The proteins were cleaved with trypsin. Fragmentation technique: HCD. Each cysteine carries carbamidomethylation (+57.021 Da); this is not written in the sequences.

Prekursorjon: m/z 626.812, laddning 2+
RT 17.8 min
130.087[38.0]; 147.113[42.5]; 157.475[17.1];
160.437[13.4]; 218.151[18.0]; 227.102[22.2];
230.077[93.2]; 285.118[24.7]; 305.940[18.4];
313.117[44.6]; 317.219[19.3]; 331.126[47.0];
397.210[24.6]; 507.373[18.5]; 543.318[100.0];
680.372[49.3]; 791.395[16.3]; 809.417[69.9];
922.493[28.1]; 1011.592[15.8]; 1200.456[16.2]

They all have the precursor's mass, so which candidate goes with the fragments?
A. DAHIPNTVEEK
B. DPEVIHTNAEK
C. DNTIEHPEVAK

It is C, DNTIEHPEVAK. Matched b and y ions per candidate: 1 for A, 1 for B and 9 for C.

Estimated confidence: near certain
Fragment ions:
147.113  y1
218.151  y2
317.219  y3
543.318  y5
680.372  y6
809.417  y7
922.493  y8
230.077  b2
331.126  b3
130.087  y1-NH3
791.395  y7-H2O
313.117  b3-H2O
227.102  internal PE
397.210  internal PEVA